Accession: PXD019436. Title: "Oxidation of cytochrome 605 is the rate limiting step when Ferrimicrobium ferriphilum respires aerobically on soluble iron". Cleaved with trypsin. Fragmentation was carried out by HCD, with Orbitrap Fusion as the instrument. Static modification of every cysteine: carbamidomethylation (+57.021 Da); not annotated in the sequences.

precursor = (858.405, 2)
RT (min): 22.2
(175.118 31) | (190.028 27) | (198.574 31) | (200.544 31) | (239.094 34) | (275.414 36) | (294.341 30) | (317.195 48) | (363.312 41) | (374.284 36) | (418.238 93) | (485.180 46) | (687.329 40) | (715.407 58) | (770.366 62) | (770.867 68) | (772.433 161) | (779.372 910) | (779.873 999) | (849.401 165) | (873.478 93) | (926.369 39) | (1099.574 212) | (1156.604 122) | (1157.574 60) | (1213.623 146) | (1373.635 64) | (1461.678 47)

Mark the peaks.
mz,ion
175.118,y1
317.195,y3
418.238,y4
715.407,y7
772.433,y8
873.478,y9
1099.574,y11
1156.604,y12
1213.623,y13
1373.635,y14
687.329,y14^2+
779.372,y16^2+
770.366,y16-H2O^2+
770.867,y16-NH3^2+
485.180,b5-H2O
926.369,b10-H2O
849.401,p-H2O^2+
779.873,y16^2+ isotope

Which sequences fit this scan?
1. GTPSCGGPQ(deam)TGPTVTAAR 0.95

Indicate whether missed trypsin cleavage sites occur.
It has none.

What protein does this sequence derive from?
Uncharacterized protein (FEAC_02990, A0A0D8FYV4), residues 216 to 233 (shared; other genes: 1).

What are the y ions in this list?
y1, y3, y4, y7, y8, y9, y11, y12, y13, y14 and y16.

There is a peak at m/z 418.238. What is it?
It is y4 at m/z 418.238: the last 4 residues (TAAR), charge 1+.